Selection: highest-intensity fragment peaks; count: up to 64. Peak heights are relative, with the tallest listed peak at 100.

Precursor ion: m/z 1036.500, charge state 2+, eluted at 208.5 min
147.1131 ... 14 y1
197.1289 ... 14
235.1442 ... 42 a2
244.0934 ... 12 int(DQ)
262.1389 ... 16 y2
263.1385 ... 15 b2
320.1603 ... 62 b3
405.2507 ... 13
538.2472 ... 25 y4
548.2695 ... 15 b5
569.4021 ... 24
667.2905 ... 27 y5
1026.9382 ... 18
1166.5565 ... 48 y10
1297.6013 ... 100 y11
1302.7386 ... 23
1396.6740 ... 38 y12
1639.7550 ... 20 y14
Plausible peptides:
#1 VYGLDQVMSGELLEFEDK (secure, 99%)
Elemental formula: C92H142N20O32S
Calculated monoisotopic mass: 2070.9820 Da
Explained intensity: 83%
Measured neutral mass: 2070.985 Da

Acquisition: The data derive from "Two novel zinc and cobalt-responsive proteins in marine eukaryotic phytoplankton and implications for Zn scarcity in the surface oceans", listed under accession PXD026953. Sample conditions: organism: Thalassiosira pseudonana; strain: CCMP1335; material: whole cells; treatment: zinc added (no cobalt); time: log phase; medium: EDTA-buffered trace metal seawater medium. The peptides result from digestion with trypsin. Note that the instrument was Q Exactive.